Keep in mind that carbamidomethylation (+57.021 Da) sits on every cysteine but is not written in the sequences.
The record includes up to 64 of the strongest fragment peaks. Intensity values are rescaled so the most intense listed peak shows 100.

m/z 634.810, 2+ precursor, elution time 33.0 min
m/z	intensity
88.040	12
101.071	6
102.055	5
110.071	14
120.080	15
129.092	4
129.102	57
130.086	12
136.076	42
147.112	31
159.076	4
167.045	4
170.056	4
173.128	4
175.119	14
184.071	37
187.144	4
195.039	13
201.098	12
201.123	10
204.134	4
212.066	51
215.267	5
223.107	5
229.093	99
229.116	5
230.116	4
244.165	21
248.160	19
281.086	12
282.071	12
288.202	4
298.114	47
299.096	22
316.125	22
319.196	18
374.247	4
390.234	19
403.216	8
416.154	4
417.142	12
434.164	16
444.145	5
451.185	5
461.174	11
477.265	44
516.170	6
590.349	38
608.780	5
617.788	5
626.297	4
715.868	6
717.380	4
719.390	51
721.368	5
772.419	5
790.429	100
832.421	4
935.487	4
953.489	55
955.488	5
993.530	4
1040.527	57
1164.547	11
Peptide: NNSYAEISAATK [99%]
Calculated mass: 1267.6044 Da
Share of listed intensity explained: 73%
Order not fixed by the main ion series: none
Marked peaks: {"y8": 790.429, "b2": 229.093, "y10": 1040.527, "y1-18": 129.102, "y9": 953.489, "y7": 719.390, "b2-17": 212.066, "b3-18": 298.114, "y5": 477.265, "imm(Y)": 136.076, "y6": 590.349, "y1": 147.112, "b3-17": 299.096, "b3": 316.125, "y2": 248.160, "y4": 390.234, "y3": 319.196, "a2": 201.098, "y1-17": 130.086, "b4-18": 461.174, "internal-IS": 201.123, "imm(E)": 102.055, "y8-18": 772.419, "y9-18": 935.487, "internal-SA": 159.076, "internal-IS-28": 173.128, "precursor-17^2+": 626.297}

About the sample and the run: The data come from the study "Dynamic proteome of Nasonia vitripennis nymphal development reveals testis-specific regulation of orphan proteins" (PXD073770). Sample: Nasonia vitripennis. Proteolysis: trypsin. Mass spectrometer: Q Exactive HF.